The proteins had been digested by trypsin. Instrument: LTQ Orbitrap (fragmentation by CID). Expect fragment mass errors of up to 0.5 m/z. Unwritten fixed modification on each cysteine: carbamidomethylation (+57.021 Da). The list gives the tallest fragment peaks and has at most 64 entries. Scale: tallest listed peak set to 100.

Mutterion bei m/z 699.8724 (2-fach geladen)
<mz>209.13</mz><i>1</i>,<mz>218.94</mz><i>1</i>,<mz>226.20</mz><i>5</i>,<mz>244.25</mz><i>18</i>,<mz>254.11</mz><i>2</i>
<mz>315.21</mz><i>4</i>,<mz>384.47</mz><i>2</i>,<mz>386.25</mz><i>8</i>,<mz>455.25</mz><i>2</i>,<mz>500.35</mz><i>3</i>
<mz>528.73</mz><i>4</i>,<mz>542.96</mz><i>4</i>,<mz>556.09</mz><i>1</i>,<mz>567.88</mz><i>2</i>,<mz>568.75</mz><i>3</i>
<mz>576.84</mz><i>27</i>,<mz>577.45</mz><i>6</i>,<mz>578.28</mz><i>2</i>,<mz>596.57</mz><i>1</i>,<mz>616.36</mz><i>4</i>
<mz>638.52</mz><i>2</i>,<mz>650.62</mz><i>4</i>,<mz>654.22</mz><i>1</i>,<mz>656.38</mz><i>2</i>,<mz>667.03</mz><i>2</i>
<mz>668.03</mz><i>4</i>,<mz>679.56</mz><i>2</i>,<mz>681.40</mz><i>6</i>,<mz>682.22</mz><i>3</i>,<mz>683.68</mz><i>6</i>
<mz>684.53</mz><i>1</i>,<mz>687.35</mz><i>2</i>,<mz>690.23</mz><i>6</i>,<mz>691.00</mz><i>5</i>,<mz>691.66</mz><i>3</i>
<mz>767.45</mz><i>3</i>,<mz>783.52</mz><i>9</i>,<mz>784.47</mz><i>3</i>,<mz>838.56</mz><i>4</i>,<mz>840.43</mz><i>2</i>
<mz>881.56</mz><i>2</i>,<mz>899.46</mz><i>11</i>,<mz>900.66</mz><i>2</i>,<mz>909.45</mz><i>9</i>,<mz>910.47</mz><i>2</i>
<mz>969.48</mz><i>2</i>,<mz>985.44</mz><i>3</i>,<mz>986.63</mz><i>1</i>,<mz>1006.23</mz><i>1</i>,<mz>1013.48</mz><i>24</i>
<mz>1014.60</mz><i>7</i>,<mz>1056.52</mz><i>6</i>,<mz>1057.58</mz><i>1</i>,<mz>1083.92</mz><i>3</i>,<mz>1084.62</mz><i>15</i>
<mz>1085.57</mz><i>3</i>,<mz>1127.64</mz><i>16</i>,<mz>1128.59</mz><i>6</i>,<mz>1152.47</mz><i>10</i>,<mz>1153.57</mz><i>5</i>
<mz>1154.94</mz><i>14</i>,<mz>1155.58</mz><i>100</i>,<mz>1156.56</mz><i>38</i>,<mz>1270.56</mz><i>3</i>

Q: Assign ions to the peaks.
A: 244.25 (y2 +PK), 315.21 (y3 +A), 386.25 (y4 +A), 616.36 (y6 +TE), 899.46 (y9 +PGE), 1152.47 (y11 +PR), 576.84 (y11^2), 650.62 (y12^2 +F), 500.35 (b4), 783.52 (b7 +PGE), 1013.48 (b9 +TE), 1084.62 (b10 +A), 1155.58 (b11 +A), 226.20 (y2-18), 985.44 (a9), 1056.52 (a10), 1127.64 (a11), 900.66 (y9 M+1), 1014.60 (b9 M+1), 1085.57 (b10 M+1), 1153.57 (y11 M+1), 1156.56 (b11 M+1)

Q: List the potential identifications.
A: {"VFPRPGETEAAPK": "very strong, 99%"}